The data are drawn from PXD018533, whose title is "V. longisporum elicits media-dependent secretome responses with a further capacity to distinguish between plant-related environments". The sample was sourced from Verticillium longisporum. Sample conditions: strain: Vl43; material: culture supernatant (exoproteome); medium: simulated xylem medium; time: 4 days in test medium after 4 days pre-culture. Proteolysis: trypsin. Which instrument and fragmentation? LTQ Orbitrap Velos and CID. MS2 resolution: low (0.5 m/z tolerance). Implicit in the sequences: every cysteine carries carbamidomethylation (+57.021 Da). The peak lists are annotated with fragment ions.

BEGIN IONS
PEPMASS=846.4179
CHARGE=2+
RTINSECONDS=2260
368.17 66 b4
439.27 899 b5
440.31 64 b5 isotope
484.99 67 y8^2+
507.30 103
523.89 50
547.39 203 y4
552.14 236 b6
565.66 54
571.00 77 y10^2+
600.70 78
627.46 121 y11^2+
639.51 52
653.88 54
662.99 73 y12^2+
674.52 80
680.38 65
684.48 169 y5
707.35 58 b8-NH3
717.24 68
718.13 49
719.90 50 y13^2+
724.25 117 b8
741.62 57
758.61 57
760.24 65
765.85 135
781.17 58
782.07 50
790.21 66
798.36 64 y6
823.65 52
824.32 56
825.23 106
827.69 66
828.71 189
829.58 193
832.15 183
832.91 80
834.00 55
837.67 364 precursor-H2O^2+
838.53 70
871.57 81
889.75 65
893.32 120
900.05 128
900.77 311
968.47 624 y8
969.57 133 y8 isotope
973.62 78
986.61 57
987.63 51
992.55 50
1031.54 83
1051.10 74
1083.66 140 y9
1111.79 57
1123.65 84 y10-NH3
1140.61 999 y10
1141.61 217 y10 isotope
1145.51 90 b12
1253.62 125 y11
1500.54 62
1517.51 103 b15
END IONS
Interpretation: (pyro)-QAANAIGDIGNHCIVR
Certainty: 0.99
Formula: C70H114N24O23S | Calculated mass: 1690.8209 Da | Mass error: +0.2 ppm | Intensity explained: 60% | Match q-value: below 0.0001 | Protein: Carboxylic ester hydrolase (BN1708_010255, A0A0G4KPQ8) | Taxon: Verticillium longisporum | Order taken from the database: Q1-A3, I9-G10, C13-V15